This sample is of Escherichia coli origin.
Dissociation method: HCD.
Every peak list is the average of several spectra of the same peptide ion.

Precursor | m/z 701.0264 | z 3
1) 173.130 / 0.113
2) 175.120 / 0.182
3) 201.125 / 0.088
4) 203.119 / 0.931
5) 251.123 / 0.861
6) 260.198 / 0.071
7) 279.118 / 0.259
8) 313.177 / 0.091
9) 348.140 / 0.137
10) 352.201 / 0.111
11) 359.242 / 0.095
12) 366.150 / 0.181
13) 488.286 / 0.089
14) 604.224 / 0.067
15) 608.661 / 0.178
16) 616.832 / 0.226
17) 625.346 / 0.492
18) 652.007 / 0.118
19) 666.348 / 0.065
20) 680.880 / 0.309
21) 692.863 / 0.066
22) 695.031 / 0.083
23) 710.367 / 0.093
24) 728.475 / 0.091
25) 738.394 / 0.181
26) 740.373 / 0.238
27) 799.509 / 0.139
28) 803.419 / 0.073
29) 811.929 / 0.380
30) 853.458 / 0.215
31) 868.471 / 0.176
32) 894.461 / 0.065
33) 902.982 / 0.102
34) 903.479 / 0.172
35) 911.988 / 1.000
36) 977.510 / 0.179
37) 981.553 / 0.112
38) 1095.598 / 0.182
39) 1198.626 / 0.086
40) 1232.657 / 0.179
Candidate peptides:
#1 FMSLFDKHNKLDHEIAR	secure
Mods: none
Monoisotopic mass: 2100.0575 Da
Matched intensity: 77%
From protein: Uncharacterized protein YdcH (ydcH, P0ACW6)
Position in protein: 19-35
Protein's organism: Escherichia coli
Order taken from the database: I15-A16
Explained peaks:
1) 173.130 / 0.113 "internal SL-28"
2) 175.120 / 0.182 "y1"
3) 201.125 / 0.088 "internal SL"
4) 203.119 / 0.931 "?"
5) 251.123 / 0.861 "a2"
6) 260.198 / 0.071 "?"
7) 279.118 / 0.259 "b2"
8) 313.177 / 0.091 "y5(2+)"
9) 348.140 / 0.137 "b3-18"
10) 352.201 / 0.111 "?"
11) 359.242 / 0.095 "y3"
12) 366.150 / 0.181 "b3"
13) 488.286 / 0.089 "y4"
14) 604.224 / 0.067 "?"
15) 608.661 / 0.178 "?"
16) 616.832 / 0.226 "y10(2+)"
17) 625.346 / 0.492 "y5"
18) 652.007 / 0.118 "y16(3+)"
19) 666.348 / 0.065 "?"
20) 680.880 / 0.309 "y11(2+)"
21) 692.863 / 0.066 "?"
22) 695.031 / 0.083 "precursor-18(3+)"
23) 710.367 / 0.093 "?"
24) 728.475 / 0.091 "?"
25) 738.394 / 0.181 "y12(2+)"
26) 740.373 / 0.238 "y6"
27) 799.509 / 0.139 "?"
28) 803.419 / 0.073 "y13-17(2+)"
29) 811.929 / 0.380 "y13(2+)"
30) 853.458 / 0.215 "y7"
31) 868.471 / 0.176 "y14(2+)"
32) 894.461 / 0.065 "?"
33) 902.982 / 0.102 "y15-18(2+)"
34) 903.479 / 0.172 "y15-17(2+)"
35) 911.988 / 1.000 "y15(2+)"
36) 977.510 / 0.179 "y16(2+)"
37) 981.553 / 0.112 "y8"
38) 1095.598 / 0.182 "y9"
39) 1198.626 / 0.086 "?"
40) 1232.657 / 0.179 "y10"